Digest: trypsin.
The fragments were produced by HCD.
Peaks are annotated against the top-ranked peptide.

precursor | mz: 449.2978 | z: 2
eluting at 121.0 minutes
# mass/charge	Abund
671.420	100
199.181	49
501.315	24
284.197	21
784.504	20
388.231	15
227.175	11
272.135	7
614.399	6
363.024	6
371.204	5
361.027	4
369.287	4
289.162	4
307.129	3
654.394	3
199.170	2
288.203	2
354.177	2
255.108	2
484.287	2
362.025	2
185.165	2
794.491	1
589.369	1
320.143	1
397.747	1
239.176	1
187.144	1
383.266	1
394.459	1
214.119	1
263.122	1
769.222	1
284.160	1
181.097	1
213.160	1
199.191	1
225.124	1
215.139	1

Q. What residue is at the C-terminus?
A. R = arginine.

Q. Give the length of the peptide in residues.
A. 8 residues.

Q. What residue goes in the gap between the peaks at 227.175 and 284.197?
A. The residue matching the gap of 57.022 is glycine (G), residue mass 57.021.

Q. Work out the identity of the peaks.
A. 185.165 [internal IV-CO], 199.181 [a2], 213.160 [internal IV], 214.119 [internal VN], 227.175 [b2], 272.135 [y2-NH3], 284.197 [b3], 289.162 [y2], 371.204 [y3-NH3], 383.266 [internal GLIV], 388.231 [y3], 484.287 [y4-NH3], 501.315 [y4], 614.399 [y5], 654.394 [y6-NH3], 671.420 [y6], 784.504 [y7]

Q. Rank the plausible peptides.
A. LLGLIVNR
How sure: 99%

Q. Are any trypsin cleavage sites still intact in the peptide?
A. No site was missed.